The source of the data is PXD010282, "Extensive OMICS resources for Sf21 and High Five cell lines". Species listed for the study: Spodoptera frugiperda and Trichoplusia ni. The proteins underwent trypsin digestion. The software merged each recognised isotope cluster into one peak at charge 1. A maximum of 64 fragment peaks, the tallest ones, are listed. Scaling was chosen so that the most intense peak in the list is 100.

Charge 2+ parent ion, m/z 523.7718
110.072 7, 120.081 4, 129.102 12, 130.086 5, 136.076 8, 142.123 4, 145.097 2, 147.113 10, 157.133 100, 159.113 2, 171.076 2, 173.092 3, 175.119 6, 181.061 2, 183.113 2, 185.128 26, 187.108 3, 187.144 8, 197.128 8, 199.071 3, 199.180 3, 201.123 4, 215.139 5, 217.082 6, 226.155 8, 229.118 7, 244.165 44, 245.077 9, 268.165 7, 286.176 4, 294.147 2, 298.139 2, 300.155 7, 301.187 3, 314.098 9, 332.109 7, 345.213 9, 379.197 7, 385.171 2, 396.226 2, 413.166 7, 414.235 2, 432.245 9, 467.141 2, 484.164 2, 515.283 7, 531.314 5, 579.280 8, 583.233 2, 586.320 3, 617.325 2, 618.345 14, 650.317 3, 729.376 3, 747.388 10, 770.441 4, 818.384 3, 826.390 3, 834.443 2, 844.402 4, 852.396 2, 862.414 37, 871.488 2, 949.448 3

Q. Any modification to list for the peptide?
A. None.

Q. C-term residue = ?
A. K = lysine.

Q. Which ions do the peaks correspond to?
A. 147.11 (y1+) | 244.17 (y2+) | 345.21 (y3+) | 432.25 (y4+) | 531.31 (y5+) | 618.35 (y6+) | 747.39 (y7+) | 862.41 (y8+) | 185.13 (b2+) | 300.16 (b3+) | 129.10 (y1-H2O+) | 130.09 (y1-NH3+) | 226.16 (y2-H2O+) | 414.24 (y4-H2O+) | 729.38 (y7-H2O+) | 844.40 (y8-H2O+) | 157.13 (a2+) | 159.11 (internal-SV-CO) | 187.11 (internal-SV) | 199.07 (internal-ES-H2O) | 201.12 (internal-LD-CO) | 217.08 (internal-ES) | 229.12 (internal-LD) | 245.08 (internal-DE) | 314.10 (internal-DES-H2O) | 332.11 (internal-DES)

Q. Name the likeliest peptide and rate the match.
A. ALDESVSTPK
Confidence: confident, 99%

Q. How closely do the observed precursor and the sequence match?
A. -0.1 ppm, based on a calculated m/z of 523.7719.